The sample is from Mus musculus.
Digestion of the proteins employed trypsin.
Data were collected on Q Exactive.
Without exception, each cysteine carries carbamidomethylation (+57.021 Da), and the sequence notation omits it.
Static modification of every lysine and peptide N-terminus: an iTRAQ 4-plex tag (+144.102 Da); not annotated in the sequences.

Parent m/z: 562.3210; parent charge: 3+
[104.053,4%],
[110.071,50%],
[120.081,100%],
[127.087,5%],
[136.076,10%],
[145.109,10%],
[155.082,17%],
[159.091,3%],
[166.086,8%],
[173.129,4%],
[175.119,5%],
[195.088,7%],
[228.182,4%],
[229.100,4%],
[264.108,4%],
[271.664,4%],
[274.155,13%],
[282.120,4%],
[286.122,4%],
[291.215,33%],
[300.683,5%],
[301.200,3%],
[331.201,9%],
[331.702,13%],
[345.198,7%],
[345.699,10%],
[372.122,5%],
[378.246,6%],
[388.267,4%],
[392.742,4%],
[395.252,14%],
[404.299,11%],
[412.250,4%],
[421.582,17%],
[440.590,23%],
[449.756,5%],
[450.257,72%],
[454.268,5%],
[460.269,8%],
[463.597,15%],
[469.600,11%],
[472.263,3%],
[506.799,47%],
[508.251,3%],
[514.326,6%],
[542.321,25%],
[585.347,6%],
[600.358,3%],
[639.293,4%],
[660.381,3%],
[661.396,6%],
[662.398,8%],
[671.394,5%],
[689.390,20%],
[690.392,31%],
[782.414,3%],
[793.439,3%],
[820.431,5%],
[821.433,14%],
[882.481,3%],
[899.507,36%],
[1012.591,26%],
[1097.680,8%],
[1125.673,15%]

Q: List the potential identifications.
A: LRGEALDLLHGSLF 99%

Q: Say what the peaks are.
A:
- 166.09: y1
- 600.36: b4
- 300.68: b4²⁺
- 671.39: b5
- 392.74: b6²⁺
- 899.51: b7
- 450.26: b7²⁺
- 1012.59: b8
- 506.80: b8²⁺
- 1125.67: b9
- 660.38: b11²⁺
- 882.48: b7-NH3
- 1097.68: a9
- 195.09: HG internal
- 264.11: HGS-H2O internal
- 282.12: HGS internal
- 110.07: immonium H
- 120.08: immonium F
- 145.11: cleaved tag

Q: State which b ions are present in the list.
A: b4, b5, b6, b7, b8, b9 and b11.

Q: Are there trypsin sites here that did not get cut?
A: missed=1; after R2.

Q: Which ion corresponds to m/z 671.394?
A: m/z 671.394 is labelled b5, which refers to the first 5 residues (LRGEA), charge 1+.